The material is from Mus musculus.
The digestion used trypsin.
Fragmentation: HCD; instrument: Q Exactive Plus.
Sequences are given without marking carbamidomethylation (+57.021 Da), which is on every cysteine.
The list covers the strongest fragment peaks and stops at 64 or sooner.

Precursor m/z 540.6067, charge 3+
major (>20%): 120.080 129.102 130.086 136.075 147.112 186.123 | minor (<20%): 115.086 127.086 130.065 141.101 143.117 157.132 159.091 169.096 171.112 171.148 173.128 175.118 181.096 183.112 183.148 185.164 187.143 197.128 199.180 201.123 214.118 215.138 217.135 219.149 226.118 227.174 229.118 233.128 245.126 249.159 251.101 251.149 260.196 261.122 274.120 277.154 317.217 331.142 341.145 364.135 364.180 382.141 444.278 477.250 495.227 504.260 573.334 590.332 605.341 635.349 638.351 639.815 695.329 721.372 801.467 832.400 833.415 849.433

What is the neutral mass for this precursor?
1618.798 Da. Working: subtract the proton mass 1.00728 from the m/z, then multiply by 3.

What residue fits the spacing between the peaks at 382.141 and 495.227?
Subtraction gives 113.086, which matches the residue mass of leucine or isoleucine (L/I) (113.084).

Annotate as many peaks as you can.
{"y1-H2O": 129.10, "y1-NH3": 130.09, "Imm-Y": 136.08, "y1": 147.11, "y2": 260.20, "y3": 317.22, "internal LCG": 331.14, "b3-H2O": 364.14, "b3": 382.14, "y4": 477.25, "b4": 495.23, "y5": 590.33, "y6": 721.37, "y7-NH3": 832.40, "y7": 849.43}

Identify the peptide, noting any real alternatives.
MSYLLYQMLCGIK
Assignment confidence: very strong, 99%
Next best: none in contention

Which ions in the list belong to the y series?
y1, y2, y3, y4, y5, y6 and y7.